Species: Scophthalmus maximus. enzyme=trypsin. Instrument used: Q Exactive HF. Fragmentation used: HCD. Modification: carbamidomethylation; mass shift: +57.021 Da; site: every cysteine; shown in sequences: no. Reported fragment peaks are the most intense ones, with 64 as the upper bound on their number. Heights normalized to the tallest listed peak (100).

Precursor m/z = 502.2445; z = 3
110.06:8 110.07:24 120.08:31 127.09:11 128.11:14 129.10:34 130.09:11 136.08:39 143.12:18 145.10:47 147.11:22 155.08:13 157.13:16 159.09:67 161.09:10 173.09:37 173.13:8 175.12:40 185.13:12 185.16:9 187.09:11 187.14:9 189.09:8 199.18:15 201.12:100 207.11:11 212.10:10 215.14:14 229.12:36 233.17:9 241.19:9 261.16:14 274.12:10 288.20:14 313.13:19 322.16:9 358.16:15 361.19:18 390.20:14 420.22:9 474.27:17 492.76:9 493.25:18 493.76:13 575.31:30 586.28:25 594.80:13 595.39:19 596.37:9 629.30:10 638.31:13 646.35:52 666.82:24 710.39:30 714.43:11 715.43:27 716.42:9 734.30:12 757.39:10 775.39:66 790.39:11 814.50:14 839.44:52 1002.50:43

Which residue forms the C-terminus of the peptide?
Arginine, written R.

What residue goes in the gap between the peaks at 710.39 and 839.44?
That is a gap of 129.05, so it matches glutamate (E) (residue mass 129.04).

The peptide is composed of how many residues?
13 residues in total.

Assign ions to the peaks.
ion	m/z
y1	175.12
y2	288.20
y6	710.39
y7	839.44
y7++	420.22
y8	1002.50
y9++	594.80
y10++	638.31
y11++	666.82
b2	173.09
y4-NH3++	261.16
y9-NH3++	586.28
y10-H2O++	629.30
b2-H2O	155.08
b3-H2O	212.10
a2	145.10
imm. H	110.07
imm. Y	136.08
imm. W	159.09

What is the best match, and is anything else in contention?
ATGSWYEDGHIIR [99%]
Looks chimeric with: DLEATLADR, charge 2, m/z 502.26; its peaks: b2 229.12, b3 358.16, y3 361.19, y4 474.27, y5 575.31, y6 646.35, y7 775.39